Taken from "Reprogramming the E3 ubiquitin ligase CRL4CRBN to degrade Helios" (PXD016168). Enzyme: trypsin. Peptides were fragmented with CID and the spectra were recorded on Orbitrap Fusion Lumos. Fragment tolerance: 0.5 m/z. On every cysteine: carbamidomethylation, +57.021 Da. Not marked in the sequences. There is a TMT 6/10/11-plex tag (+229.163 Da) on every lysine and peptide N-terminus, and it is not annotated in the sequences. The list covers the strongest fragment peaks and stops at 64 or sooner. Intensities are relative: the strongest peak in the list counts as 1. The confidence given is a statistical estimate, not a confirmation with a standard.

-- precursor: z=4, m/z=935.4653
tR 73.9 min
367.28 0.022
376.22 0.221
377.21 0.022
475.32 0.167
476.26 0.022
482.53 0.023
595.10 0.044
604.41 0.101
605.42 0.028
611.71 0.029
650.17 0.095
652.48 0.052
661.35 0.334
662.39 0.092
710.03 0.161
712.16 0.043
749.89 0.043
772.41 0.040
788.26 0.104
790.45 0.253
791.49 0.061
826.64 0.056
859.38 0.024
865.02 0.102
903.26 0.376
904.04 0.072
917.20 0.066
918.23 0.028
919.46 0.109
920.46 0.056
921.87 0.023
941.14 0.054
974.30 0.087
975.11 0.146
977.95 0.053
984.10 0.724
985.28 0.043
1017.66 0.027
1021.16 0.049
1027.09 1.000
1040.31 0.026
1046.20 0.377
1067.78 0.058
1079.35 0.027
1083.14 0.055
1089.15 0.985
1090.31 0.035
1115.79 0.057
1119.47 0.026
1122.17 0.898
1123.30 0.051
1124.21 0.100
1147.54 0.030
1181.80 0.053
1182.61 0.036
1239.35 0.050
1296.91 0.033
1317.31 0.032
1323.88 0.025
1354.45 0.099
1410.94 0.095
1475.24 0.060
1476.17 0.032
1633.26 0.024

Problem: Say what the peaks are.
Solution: y1 +K = 376.22 | y2 +V = 475.32 | y3 +E = 604.41 | y4 +G = 661.35 | y5 +E = 790.45 | y6 +E = 919.46 | y8 +DL = 1147.54 | b5^2+ = 652.48 | b6^2+ +D = 710.03 | b11^2+ = 974.30 | b14^2+ +GEI = 1124.21 | b15^2+ +D = 1181.80 | b15^3+ = 788.26 | b17^3+ +DD = 865.02 | b18^2+ +D = 1354.45 | b18^3+ = 903.26 | b19^2+ +L = 1410.94 | b20^2+ +E = 1475.24 | b20^3+ = 984.10 | b21^3+ +E = 1027.09 | b22^3+ +G = 1046.20 | b23^3+ +E = 1089.15 | b24^3+ +V = 1122.17 | y5-18 = 772.41 | y1 13C = 377.21 | y2 13C = 476.26 | y3 13C = 605.42 | y4 13C = 662.39 | y5 13C = 791.49 | y6 13C = 920.46

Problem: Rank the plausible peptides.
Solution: KKEDDDGEIDDGEIDDDDLEEGEVK (secure)

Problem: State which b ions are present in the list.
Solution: b5, b6, b11, b14, b15, b17, b18, b19, b20, b21, b22, b23 and b24.

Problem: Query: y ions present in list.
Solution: y1, y2, y3, y4, y5, y6 and y8.

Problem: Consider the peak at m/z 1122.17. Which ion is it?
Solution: The m/z 1122.17 peak is b24^3+, meaning the first 24 residues (KKEDDDGEIDDGEIDDDDLEEGEV), charge 3+.

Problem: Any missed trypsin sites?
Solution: The count is 2, after K1 and K2.